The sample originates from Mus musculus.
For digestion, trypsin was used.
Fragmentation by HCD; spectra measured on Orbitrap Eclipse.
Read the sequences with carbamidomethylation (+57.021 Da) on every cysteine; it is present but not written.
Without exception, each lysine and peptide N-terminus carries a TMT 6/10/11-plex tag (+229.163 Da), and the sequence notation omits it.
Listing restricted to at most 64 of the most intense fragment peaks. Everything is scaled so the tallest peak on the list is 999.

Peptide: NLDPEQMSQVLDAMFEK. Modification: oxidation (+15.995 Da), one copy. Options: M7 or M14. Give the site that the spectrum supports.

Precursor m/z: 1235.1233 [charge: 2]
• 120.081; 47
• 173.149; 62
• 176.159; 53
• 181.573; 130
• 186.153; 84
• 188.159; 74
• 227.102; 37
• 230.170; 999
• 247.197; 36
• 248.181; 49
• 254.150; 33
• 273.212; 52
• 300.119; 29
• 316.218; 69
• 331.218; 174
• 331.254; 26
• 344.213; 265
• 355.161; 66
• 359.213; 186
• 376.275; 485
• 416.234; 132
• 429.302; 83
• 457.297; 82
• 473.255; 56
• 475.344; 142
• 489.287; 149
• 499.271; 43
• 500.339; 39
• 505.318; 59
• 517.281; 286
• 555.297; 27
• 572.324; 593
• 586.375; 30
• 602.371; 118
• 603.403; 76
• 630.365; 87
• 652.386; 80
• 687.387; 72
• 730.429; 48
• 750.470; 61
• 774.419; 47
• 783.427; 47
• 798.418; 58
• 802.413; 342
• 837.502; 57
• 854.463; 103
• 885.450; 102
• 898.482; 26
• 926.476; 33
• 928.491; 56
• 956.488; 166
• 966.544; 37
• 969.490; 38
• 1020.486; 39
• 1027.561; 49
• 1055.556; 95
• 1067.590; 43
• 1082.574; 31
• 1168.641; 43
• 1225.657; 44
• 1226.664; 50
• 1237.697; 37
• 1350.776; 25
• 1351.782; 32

M7 fits y4 at 783.427, y5 at 854.463 and y6 at 969.490; the alternative, M14, fails to. The modification is placed on M7, which gives NLDPEQM(ox)SQVLDAMFEK.

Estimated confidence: 0.99
Fragment assignments: 120.081 (immonium F), 230.170 (intact tag), 316.218 (a1), 344.213 (b1), 355.161 (internal-PEQ), 376.275 (y1), 429.302 (a2), 457.297 (b2), 505.318 (y2), 555.297 (b3-NH3), 572.324 (b3), 652.386 (y3), 783.427 (y4), 798.418 (b5), 854.463 (y5), 898.482 (a6), 926.476 (b6), 969.490 (y6), 1082.574 (y7)
Probable co-eluting peptide: EGTIGDM(ox)AVLGITESFQVK (2+), giving 416.234 (b2), 475.344 (y2), 517.281 (b3), 603.403 (y3), 630.365 (b4), 687.387 (b5), 750.470 (y4), 802.413 (b6), 837.502 (y5), 966.544 (y6), 1020.486 (b8), 1067.590 (y7), 1237.697 (y9), 1350.776 (y10)